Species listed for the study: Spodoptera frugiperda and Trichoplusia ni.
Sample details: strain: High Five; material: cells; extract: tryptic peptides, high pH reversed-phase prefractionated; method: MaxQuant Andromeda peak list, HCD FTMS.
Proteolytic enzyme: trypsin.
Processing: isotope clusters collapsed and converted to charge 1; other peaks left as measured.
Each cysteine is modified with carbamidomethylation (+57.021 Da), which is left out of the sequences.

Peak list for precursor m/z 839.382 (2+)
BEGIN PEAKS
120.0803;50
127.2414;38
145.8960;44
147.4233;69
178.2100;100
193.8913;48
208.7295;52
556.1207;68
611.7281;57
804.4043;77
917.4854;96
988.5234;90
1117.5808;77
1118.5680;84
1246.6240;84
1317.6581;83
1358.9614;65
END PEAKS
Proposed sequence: DMNAEEALEMLANAR - 0.90
Intensity explained: 43% | Bonds covered: 6 of 14 | Protein match: Protein Gawky isoform X1 (LOC113492080, A0A7E5VA61) | Position in protein: 760-774 | Species: Trichoplusia ni | Observed mass: 1676.749 Da | Residues whose order the peaks leave open: D1-N3, E9-R15
Ion assignments: y(7) at 804.4043, y(8) at 917.4854, y(9) at 988.5234, y(10) at 1117.5808, y(11) at 1246.6240, y(12) at 1317.6581